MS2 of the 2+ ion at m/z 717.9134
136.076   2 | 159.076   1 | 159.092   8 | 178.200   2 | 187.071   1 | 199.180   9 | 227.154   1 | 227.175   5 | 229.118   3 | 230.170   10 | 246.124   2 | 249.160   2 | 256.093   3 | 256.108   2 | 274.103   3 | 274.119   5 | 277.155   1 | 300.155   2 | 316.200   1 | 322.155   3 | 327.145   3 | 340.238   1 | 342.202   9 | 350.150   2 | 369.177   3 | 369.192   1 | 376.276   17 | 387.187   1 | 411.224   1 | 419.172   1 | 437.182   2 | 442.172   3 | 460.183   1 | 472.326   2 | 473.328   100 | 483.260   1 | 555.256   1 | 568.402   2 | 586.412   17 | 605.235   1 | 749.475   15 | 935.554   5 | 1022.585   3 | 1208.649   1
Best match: LLDASWYLPK(tmt) 99%
Molecular formula: C67[13C]4H108N13[15N]O17
Calculated mass: 1433.8121 Da
Explained intensity: 91%
Bond coverage: 8 of 9
Fragment ions: 136.076 [imm(Y)], 159.076 [internal-AS], 159.092 [imm(W)], 187.071 [internal-DA], 199.180 [a2], 227.175 [b2], 229.118 [internal-LD], 230.170 [tag ion], 246.124 [internal-SW-CO], 249.160 [internal-YL-CO], 256.093 [internal-DAS-H2O], 256.108 [internal-SW-H2O], 274.103 [internal-DAS], 274.119 [internal-SW], 277.155 [internal-YL], 300.155 [internal-LDA], 322.155 [internal-WY-CO], 342.202 [b3], 350.150 [internal-WY], 376.276 [y1], 387.187 [internal-LDAS], 419.172 [internal-SWY-H2O], 437.182 [internal-SWY], 460.183 [internal-DASW], 473.328 [y2], 568.402 [y3-H2O], 586.412 [y3], 749.475 [y4], 935.554 [y5], 1022.585 [y6], 1208.649 [y8]

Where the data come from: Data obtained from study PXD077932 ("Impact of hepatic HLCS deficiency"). This one is from Mus musculus. Experimental condition: run type: fraction series; material: liver; genotype: Hlcs floxed; time: 24 h fasted; tmt mix: eGFP-injected control and iCre-injected Hlcs liver knockout; fraction: 10. enzyme=trypsin. Which instrument and fragmentation? Orbitrap Fusion Lumos and HCD.